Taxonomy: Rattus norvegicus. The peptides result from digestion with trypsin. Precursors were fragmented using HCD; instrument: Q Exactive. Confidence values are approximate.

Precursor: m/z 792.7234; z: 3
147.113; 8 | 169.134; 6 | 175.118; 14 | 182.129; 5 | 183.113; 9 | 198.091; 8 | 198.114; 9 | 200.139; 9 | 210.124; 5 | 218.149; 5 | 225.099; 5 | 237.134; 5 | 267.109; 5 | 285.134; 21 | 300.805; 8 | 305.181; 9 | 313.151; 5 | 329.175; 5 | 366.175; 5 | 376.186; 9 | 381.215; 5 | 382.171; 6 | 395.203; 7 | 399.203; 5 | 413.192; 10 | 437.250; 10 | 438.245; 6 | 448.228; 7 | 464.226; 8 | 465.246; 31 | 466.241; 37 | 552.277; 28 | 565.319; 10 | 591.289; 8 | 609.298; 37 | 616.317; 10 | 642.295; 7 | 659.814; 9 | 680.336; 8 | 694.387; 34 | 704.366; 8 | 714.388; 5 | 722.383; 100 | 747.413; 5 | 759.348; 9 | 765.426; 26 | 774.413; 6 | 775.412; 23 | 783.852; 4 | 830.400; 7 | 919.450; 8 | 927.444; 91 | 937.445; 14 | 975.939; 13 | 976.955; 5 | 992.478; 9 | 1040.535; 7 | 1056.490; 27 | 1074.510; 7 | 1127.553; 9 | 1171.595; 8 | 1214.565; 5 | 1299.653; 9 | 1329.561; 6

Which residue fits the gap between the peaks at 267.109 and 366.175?
Between the peaks lies a gap of 99.066, matching valine (V), for which the residue mass is 99.068.

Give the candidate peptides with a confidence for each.
HEVHLSFSPSQSLPASQTHMR
How sure: 0.99

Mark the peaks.
m/z 175.118: y1
m/z 267.109: b2
m/z 313.151: int PSQ
m/z 366.175: b3
m/z 437.250: int VHLS
m/z 464.226: y8^2+
m/z 552.277: b10-H2O^2+
m/z 616.317: b5
m/z 659.814: b12-H2O^2+
m/z 759.348: y6
m/z 830.400: y7
m/z 919.450: b8-H2O
m/z 927.444: y8
m/z 937.445: b8
m/z 1040.535: y9
m/z 1127.553: y10